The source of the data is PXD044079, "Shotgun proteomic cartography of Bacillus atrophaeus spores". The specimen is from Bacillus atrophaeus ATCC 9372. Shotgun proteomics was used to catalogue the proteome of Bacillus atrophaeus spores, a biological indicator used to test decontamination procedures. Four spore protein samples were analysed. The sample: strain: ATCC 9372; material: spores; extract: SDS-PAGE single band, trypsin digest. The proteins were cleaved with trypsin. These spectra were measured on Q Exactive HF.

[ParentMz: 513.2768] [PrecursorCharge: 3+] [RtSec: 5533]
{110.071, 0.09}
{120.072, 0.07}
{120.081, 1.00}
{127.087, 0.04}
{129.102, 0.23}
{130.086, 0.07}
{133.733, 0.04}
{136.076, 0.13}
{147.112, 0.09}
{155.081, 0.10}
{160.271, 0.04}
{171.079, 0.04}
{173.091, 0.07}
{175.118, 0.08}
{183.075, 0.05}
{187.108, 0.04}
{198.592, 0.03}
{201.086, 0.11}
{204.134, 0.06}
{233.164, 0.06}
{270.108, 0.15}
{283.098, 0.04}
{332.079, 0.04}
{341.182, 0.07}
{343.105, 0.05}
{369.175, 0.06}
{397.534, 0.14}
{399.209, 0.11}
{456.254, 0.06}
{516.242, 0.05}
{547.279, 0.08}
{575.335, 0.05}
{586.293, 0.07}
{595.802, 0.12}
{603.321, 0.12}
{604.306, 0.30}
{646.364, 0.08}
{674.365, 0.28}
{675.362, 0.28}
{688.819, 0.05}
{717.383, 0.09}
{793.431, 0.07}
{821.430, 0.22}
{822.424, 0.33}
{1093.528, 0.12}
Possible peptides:
- RGELFAFLGTNGAGK, 99%
Modifications: none | Matched intensity: 52% | Bonds covered: 8 of 14
Peak identities: {"120.081": "imm. F", "604.306": "y7", "674.365": "b6", "129.102": "y1-H2O", "821.430": "b7", "603.321": "b5", "147.112": "y1", "717.383": "y8", "547.279": "y6", "646.364": "a6", "793.431": "a7", "130.086": "y1-NH3", "586.293": "b5-NH3", "456.254": "b4", "204.134": "y2", "187.108": "y2-NH3"}